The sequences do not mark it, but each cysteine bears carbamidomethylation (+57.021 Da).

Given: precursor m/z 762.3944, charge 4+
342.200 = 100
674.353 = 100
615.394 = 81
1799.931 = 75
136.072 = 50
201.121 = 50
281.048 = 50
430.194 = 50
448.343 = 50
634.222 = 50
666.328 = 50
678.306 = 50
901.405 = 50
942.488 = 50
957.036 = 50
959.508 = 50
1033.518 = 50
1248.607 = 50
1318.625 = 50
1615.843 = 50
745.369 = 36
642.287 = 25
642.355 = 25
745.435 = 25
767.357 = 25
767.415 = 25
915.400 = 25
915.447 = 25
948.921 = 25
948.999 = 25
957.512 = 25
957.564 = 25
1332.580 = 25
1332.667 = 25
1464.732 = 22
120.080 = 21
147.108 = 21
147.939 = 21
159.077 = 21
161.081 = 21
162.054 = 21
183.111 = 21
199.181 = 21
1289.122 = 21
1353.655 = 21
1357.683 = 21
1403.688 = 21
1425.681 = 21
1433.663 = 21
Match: DLLESLDNFSLALNAVKEDTLAANNEVK
Confidence: 90%
Modifications: none
Molecular formula: C132H216N34O48
Calculated monoisotopic mass: 3045.5506 Da
Mass error: -0.7 ppm
Share of listed intensity explained: 40%
Cleavages seen: 9 of 27
Residues whose order the peaks leave open: D1-L3, E4-S10, N14-V16, K17-D19, T20-L21, A23-K28
Interpreted peaks: y6 (674.353), y7 (745.369), y9 (959.508), y12(2+) (666.328), y15 (1615.843), y17 (1799.931), y18(2+) (957.036), b3 (342.200), b12 (1318.625), y9-NH3 (942.488), a2 (201.121), SLDN internal (430.194), Imm-F (120.080)

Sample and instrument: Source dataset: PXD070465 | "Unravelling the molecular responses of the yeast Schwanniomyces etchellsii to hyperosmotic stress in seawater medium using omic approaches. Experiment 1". Protein cleavage by trypsin. Note that the instrument was TripleTOF 6600+.